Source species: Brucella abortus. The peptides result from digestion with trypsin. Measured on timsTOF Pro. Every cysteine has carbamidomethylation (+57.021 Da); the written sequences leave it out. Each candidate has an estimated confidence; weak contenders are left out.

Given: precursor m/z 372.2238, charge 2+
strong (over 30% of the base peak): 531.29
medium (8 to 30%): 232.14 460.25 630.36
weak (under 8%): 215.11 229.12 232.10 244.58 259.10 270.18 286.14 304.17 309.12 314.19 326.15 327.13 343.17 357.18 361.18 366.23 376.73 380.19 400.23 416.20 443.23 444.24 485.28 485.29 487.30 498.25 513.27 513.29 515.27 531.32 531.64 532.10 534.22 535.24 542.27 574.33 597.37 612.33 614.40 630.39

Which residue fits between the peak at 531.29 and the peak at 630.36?
Difference 99.07, in line with valine (V) (residue mass 99.07).

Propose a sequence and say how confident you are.
LVAVEGR
Certainty: 0.99

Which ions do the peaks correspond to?
y5 531.29, y6 630.36, y4 460.25, y2 232.14, y4-NH3 443.23, int(AVEG) 357.18, int(VEG) 286.14, y2-NH3 215.11, y3 361.18, int(VAV) 270.18

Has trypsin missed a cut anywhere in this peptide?
It has none.

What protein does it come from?
Coproporphyrinogen-III oxidase (hemN-1, Q57E87), residues 404 to 410 (shared; other genes: 1).